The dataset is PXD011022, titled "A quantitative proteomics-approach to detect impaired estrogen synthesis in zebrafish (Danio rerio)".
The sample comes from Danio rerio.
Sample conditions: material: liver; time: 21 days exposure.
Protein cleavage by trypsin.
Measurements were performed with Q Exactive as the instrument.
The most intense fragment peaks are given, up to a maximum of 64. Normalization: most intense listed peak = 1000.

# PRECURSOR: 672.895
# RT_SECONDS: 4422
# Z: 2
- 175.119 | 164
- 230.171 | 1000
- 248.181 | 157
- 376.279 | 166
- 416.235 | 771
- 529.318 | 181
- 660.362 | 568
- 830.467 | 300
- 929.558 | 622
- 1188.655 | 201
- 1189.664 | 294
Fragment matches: 175.119 [y_1 +R], 929.558 [y_8], 416.235 [b_2 +[TMT6plex]-AD], 529.318 [b_3 +L], 660.362 [b_4 +M], 830.467 [b_6 +LG], 230.171 [intact tag]
Proposed sequence: [TMT6plex]-ADLMLGINLR - high, 99%
Modified residues: a TMT 6/10/11-plex tag on the N-terminus
Elemental formula: C56[13C]4H106N15[15N]O16S
Intensity explained: 82%
Source protein: Hydroxysteroid dehydrogenase-like protein 2 (hsdl2, Q6P5L8)
Position in protein: 118-127
Taxon: Danio rerio
Residues whose order the peaks leave open: A1-D2, L5-G6, I7-L9